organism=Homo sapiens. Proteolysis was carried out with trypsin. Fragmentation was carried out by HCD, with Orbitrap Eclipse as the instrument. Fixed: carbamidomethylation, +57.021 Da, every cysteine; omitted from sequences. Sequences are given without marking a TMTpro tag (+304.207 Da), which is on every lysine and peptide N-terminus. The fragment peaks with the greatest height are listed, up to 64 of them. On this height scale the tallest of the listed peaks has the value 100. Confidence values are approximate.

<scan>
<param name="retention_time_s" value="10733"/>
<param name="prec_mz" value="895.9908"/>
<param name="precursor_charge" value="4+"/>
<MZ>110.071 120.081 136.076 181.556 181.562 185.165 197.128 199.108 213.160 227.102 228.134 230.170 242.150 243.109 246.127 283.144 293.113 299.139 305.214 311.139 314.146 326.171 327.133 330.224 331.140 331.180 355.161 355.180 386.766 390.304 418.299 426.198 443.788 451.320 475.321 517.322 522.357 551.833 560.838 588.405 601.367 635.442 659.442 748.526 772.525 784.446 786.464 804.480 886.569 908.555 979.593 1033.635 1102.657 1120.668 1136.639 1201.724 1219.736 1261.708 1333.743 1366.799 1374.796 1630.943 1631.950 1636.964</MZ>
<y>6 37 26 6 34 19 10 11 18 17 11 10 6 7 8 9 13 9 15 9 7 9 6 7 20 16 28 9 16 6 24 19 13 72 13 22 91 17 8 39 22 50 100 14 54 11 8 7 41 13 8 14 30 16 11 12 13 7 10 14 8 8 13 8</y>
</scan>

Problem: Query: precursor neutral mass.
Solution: With 1.00728 as the proton mass, (m/z − 1.00728) × 4 = 3579.934 Da.

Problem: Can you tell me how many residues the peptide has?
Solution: 26 residues long.

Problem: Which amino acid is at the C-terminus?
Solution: Lysine (K).

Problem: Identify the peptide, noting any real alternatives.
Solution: LGLALNFSVFYYEIQNAPEQACLLAK (prob. 99%)

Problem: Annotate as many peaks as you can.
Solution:
b4: 659.442
y2: 522.357
y1: 451.320
b5: 772.525
y3: 635.442
b6: 886.569
b3: 588.405
F immonium: 120.081
b8-H2O: 1102.657
int PEQ: 355.161
Y immonium: 136.076
b1: 418.299
int APEQ: 426.198
int PE: 227.102
b8: 1120.668
whole tag: 305.214
b10: 1366.799
b7: 1033.635
y4: 748.526
b2: 475.321
y5: 908.555
int YE: 293.113
b9: 1219.736
b9-H2O: 1201.724
int LN: 228.134
int PE-CO: 199.108
y9: 1333.743
int FY: 311.139
int YY-CO: 299.139
int FY-CO: 283.144
y6: 979.593
int QNA: 314.146
int QN: 243.109
int IQ: 242.150
int YY: 327.133
a1: 390.304

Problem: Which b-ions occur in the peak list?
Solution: b1, b2, b3, b4, b5, b6, b7, b8, b9 and b10.

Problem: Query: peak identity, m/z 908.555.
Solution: Peak m/z 908.555 -> y5: the last 5 residues (CLLAK), charge 1+.

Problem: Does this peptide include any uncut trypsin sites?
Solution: No, none.